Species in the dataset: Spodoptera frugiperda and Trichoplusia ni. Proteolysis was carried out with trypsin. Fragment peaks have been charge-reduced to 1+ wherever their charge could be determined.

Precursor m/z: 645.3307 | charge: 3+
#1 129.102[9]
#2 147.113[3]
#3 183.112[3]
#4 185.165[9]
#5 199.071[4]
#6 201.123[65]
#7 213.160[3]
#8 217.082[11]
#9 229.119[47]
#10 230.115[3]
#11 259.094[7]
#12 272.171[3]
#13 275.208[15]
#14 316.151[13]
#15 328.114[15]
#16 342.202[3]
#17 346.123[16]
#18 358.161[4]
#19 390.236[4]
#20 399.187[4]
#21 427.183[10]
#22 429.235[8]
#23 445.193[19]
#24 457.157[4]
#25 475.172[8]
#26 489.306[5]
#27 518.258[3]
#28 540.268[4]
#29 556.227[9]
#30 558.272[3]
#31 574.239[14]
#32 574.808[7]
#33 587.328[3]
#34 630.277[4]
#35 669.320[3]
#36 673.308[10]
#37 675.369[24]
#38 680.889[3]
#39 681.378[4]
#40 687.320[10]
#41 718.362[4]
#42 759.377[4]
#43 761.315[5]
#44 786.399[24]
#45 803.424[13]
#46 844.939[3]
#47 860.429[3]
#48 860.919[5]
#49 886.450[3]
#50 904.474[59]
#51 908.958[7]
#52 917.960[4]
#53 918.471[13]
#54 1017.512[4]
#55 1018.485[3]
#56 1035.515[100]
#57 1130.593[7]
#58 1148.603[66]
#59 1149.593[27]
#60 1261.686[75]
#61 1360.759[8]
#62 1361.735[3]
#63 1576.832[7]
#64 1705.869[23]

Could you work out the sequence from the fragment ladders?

The precursor appears at m/z 645.3307 with charge 3+; its neutral mass is 1932.970 Da.

The y ions, taken from the C-terminus, build up from water plus a proton (19.018):
y1 147.113: +128.095 = K
y2 275.208: +128.095 = K
y3 390.236: +115.028 = D
y4 489.306: +99.070 = V
y(n) 675.369: +186.063 = a gap (could be W, or A + D, or E + G, in either order)
y(n) 803.424: +128.055 = Q
y(n) 904.474: +101.050 = T
y(n) 1035.515: +131.041 = M
y(n) 1148.603: +113.088 = L/I
y(n) 1261.686: +113.083 = L/I
y(n) 1360.759: +99.073 = V
y(n) 1576.832: +216.073 = a gap (could be D + T, or E + S, in either order)
y(n) 1705.869: +129.037 = E
Between the last y ion and the whole peptide (MH+): 228.11 = a gap (could be D + L/I, or E + V, or M + P, in either order)

b-ion series, N-terminus onward, starting at 1.007 (a proton):
b2 229.119: +228.112 = a gap (could be D + L/I, or E + V, or M + P, in either order)
b3 358.161: +129.042 = E
b4 445.193: +87.032 = S
b5 574.239: +129.046 = E
b6 673.308: +99.069 = V
b7 786.399: +113.091 = L/I

These singly charged ions give only part of the sequence: [228.112]ESEVLLMTQ[186.063]VDKK. Any L could be I.

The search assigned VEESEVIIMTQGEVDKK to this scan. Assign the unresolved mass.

- VE: calculated 228.111, observed 228.112
- GE: calculated 186.064, observed 186.063
Its calculated mass is 1932.971 Da, and the precursor gives 1932.970.

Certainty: almost certain, 99%
Annotated peaks:
y1-H2O 129.10
y1 147.11
int. VI-CO 185.17
int. ES-H2O 199.07
a2 201.12
int. VI 213.16
int. ES 217.08
b2 229.12
int. TQ 230.12
int. EE 259.09
y2 275.21
int. SEV 316.15
int. EES-H2O 328.11
int. EVI 342.20
int. EES 346.12
b3 358.16
y3 390.24
b4-H2O 427.18
int. SEVI 429.24
b4 445.19
int. EESE 475.17
y4 489.31
y9++ 518.26
b5-H2O 556.23
b5 574.24
y10++ 574.81
b6 673.31
y6 675.37
y12++ 680.89
b7 786.40
y7 803.42
y15-NH3++ 844.94
y8 904.47
y16-H2O++ 908.96
y16++ 917.96
y9-H2O 1017.51
y9-NH3 1018.49
y9 1035.52
y10-H2O 1130.59
y10 1148.60
y11 1261.69
y12 1360.76
y14 1576.83
y15 1705.87